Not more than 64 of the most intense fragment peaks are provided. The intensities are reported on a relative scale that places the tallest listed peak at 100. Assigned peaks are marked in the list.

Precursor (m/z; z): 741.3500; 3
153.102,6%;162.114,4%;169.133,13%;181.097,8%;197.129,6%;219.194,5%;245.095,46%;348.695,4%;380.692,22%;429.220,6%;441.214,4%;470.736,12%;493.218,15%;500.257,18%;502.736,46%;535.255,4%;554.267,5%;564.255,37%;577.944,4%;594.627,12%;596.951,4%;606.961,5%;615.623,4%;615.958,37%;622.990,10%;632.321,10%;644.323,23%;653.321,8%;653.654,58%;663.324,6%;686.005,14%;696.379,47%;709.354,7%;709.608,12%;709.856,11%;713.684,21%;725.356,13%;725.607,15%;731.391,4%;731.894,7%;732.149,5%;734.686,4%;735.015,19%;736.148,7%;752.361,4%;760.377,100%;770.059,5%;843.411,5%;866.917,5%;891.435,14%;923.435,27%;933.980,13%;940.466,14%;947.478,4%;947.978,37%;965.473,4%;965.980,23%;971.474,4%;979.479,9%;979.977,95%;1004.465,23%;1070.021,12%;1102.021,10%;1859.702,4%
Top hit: none found

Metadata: The sample material stems from Phaeodactylum tricornutum. The sample: material: cells; fraction: fraction 1. Acquisition was done on LTQ Orbitrap Velos.